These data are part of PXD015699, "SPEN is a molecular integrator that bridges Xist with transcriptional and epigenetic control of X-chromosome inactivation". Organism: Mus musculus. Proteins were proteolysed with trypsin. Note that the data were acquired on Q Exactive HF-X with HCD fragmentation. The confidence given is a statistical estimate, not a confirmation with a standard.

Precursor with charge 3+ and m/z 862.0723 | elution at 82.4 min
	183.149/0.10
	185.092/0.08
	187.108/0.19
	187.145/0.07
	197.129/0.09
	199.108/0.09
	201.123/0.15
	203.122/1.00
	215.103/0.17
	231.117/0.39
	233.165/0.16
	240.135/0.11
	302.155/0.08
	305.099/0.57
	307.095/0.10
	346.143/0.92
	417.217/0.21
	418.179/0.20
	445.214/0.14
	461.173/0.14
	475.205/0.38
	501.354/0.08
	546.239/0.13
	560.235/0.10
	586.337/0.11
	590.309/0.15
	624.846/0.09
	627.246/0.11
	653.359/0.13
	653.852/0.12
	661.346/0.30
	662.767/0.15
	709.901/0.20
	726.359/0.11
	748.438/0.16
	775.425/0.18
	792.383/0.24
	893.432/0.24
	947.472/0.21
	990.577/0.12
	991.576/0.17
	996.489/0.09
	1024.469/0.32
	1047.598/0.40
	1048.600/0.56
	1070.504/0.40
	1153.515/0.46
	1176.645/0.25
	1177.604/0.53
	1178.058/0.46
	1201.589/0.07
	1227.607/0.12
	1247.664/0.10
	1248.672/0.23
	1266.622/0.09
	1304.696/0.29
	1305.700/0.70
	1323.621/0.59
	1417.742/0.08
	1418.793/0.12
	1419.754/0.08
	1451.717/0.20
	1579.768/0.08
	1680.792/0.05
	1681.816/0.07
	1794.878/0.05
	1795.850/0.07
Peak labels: y4 (590.309) | y5 +A (661.346) | y6 +M (792.383) | y7 +T (893.432) | y8 +M (1024.469) | y9 +E (1153.515) | y11 +GI (1323.621) | y12 +K (1451.717) | y12++ (726.359) | y13 +Q (1579.768) | y15 +NT (1794.878) | y16++ +V (947.472) | y18++ +MD (1070.504) | b2 +MV (231.117) | b3 +D (346.143) | b4 +V (445.214) | a2 (203.122) | a4 (417.217) | internal VD-CO (187.108) | internal VD (215.103) | internal DVMD (461.173)
Proposed peptide: MVDVMDVNTQKGIEMTMAQWTR
Estimated confidence: confident
Precursor error: -0.1 ppm
Share of listed intensity explained: 44%
Neutral mass: 2583.195 Da
Residues whose order the peaks leave open: M1-V2, M5-D6, N8-T9, G12-I13, Q19-R22